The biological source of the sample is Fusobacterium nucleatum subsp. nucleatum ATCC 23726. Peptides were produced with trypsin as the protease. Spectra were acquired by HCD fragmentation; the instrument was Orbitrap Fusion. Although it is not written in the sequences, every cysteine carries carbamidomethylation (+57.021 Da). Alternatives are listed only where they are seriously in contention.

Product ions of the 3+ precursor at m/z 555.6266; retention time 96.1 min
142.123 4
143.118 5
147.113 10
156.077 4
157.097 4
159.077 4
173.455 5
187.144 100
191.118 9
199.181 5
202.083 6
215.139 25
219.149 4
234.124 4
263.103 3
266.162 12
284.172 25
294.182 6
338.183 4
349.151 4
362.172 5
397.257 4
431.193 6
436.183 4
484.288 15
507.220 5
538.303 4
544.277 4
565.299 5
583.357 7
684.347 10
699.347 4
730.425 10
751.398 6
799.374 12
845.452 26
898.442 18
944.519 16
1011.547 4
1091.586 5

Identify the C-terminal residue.
K, lysine.

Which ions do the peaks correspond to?
- y1, 147.113
- y2, 284.172
- y3, 397.257
- y4, 484.288
- y5, 583.357
- y6, 730.425
- y7, 845.452
- y8, 944.519
- y9, 1091.586
- b2, 215.139
- y2-H2O, 266.162
- a2, 187.144
- internal AS, 159.077
- internal SN, 202.083
- internal DF, 263.103
- internal SIH, 338.183
- internal SNF, 349.151
- internal FVD, 362.172
- internal SSNF, 436.183

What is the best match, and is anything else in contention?
TLASSNFVDFVSIHK, secure, 99%

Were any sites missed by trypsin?
Count: 0.

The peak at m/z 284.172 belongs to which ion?
That's y2 at m/z 284.172, in other words the last 2 residues (HK), charge 1+.

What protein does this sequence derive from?
Uncharacterized protein (HMPREF0397_1492, D5RE57), residues 47 to 61.